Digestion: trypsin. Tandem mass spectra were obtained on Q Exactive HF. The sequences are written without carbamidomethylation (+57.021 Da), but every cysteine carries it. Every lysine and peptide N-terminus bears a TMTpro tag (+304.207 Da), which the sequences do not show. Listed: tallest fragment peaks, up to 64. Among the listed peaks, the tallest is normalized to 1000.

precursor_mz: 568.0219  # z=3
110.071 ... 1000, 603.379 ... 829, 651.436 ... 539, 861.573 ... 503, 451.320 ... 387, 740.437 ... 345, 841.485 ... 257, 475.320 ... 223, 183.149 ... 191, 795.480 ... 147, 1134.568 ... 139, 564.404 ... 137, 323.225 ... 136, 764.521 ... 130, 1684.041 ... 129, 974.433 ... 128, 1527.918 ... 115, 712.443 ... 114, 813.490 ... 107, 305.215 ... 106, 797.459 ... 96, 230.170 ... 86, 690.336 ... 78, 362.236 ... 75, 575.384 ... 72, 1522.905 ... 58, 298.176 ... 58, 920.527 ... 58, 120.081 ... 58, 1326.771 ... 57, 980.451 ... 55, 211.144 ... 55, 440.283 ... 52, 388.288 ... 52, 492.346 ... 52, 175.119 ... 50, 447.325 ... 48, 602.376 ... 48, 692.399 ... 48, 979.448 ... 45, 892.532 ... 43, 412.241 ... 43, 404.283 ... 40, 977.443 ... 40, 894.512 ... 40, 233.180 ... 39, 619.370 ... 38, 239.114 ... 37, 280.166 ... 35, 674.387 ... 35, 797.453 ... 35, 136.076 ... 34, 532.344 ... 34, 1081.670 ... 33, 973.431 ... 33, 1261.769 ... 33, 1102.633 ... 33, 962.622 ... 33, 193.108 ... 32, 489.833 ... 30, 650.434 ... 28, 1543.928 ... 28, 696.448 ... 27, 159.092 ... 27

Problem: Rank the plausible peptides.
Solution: GIQHTPISIK, near certain

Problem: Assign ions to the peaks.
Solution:
  110.07 imm H
  183.15 internal PI-CO
  211.14 internal PI
  239.11 internal HT
  280.17 internal PIS-H2O
  298.18 internal PIS
  305.22 whole tag
  362.24 b1
  412.24 b5-H2O^2
  447.33 a2
  451.32 y1
  475.32 b2
  564.40 y2
  575.38 a3
  603.38 b3
  651.44 y3
  712.44 a4
  740.44 b4
  764.52 y4
  813.49 a5
  841.49 b5
  861.57 y5
  920.53 b6-H2O
  962.62 y6
  1081.67 y7-H2O

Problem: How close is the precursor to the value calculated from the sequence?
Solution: The expected m/z is 568.0218, making the error +0.3 ppm.

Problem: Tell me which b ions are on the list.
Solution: b1, b2, b3, b4 and b5.